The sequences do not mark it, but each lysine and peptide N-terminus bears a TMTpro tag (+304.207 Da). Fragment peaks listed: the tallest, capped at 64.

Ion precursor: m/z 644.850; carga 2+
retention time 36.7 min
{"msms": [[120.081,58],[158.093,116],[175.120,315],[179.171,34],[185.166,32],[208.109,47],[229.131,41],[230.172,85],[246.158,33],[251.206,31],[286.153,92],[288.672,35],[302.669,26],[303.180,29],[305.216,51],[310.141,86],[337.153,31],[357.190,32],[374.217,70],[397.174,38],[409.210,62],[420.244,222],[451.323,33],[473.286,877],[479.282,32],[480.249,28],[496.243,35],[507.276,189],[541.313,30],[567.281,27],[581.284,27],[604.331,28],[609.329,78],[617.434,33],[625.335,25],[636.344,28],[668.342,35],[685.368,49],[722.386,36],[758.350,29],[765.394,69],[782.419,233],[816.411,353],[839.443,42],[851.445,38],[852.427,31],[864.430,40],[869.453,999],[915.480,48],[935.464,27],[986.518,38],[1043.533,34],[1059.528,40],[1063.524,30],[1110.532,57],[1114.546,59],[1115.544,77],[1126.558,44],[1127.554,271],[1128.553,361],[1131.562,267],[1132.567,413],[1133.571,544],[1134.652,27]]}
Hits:
1. DSPPDVAGAR | 99%
Mods: only the fixed ones
Calculated mass: 1287.6744 Da
Bonds covered: 8 of 9
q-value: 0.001
Measured neutral mass: 1287.685 Da
Order not shown by the fragments: P4-D5
Fragment annotation: 158.093 (y1-NH3); 175.120 (y1); 229.131 (y2-NH3); 246.158 (y2); 286.153 (y3-NH3); 303.180 (y3); 305.216 (intact tag); 310.141 (internal-PPD); 357.190 (y4-NH3); 374.217 (y4); 397.174 (internal-SPPD); 409.210 (internal-PPDV); 420.244 (b1); 473.286 (y5); 479.282 (a2); 480.249 (internal-PPDVA); 507.276 (b2); 604.331 (b3); 668.342 (y7-NH3); 685.368 (y7); 765.394 (y8-NH3); 782.419 (y8); 816.411 (b5); 851.445 (y9-H2O); 852.427 (y9-NH3); 869.453 (y9); 915.480 (b6); 986.518 (b7); 1043.533 (b8)

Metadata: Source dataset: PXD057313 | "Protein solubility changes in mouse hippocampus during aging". Material from Mus musculus was analysed. Hippocampal tissue fractions run on short gels, in-gel trypsin digestion, TMT18-plex labelling, pooled, basic pH RP fractionation, nano C18 90 min gradient LC-MS/MS on Orbitrap Exploris 480, data-dependent HCD. Digestion protease: trypsin. Mass spectrometer: Orbitrap Exploris 480. Fragmentation method: HCD.